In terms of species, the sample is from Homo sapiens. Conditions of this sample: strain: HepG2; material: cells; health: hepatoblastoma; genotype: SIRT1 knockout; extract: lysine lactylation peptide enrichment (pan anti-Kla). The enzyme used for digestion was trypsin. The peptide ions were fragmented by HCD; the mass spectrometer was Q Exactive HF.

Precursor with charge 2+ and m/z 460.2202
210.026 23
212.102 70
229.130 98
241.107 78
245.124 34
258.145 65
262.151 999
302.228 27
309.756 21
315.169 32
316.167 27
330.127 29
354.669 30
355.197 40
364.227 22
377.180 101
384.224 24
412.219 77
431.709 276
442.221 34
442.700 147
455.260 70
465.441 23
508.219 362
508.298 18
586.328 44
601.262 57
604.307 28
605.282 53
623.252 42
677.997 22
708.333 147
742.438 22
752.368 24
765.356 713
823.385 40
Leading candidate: GPGK[Lactyl]MDSR (probable)
Modified residues: lactylation on K4
Error: +3.2 ppm
Bond coverage: 6 of 7
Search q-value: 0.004
Protein's organism: Homo sapiens
Order taken from the database: S7-R8
Peak labels: 262.151 (y2) | 765.356 (y6) | 508.219 (y4) | 431.709 (y7++) | 708.333 (y5) | 377.180 (y3) | 412.219 (b4) | 212.102 (b3) | 258.145 (internal GK[Lactyl]) | 601.262 (internal PGK[Lactyl]MD) | 355.197 (internal PGK[Lactyl]) | 245.124 (y2-NH3) | 354.669 (y5++) | 384.224 (a4)